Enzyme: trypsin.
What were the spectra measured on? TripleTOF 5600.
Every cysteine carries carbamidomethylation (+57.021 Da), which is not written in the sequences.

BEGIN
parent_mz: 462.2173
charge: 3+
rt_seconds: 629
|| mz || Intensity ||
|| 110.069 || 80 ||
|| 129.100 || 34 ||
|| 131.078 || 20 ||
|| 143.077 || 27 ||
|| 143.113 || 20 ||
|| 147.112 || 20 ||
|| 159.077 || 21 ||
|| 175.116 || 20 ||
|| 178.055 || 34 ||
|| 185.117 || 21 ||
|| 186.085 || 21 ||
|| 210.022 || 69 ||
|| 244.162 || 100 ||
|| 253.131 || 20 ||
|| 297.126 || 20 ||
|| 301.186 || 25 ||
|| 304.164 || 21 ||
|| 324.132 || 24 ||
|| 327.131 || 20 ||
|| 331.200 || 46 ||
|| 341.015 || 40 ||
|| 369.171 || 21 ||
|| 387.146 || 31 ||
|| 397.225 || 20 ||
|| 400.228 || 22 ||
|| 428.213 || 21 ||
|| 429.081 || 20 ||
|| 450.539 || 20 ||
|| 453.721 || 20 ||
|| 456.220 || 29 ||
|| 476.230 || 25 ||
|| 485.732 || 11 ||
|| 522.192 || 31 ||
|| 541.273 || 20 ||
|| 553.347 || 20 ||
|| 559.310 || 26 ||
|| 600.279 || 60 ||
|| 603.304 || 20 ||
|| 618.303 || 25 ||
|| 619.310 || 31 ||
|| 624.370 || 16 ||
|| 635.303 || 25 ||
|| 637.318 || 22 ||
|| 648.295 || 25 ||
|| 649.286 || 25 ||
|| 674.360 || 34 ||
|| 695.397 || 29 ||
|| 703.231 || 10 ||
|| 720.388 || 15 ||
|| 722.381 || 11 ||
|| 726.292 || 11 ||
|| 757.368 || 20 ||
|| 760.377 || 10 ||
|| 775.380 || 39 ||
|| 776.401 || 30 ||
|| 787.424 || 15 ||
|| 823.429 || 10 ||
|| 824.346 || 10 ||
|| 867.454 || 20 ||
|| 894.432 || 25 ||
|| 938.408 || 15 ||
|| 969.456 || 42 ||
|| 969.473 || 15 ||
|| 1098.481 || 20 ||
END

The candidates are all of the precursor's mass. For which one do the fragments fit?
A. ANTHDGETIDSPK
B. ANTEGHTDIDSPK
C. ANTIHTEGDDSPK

B, which is ANTEGHTDIDSPK. Ion types: b and y; matched: 6 for A, 8 for B and 5 for C.

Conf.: very high
Interpreted peaks:
* 244.162 = y2
* 110.069 = immonium H
* 600.279 = y11++
* 331.200 = y3
* 969.456 = y9
* 775.380 = y7
* 456.220 = parent-H2O+++
* 559.310 = y5
* 476.230 = y9-H2O++
* 648.295 = y12-H2O++
* 894.432 = y8-H2O
* 186.085 = b2
* 428.213 = y4-H2O
* 147.112 = y1
* 757.368 = y7-H2O
* 1098.481 = y10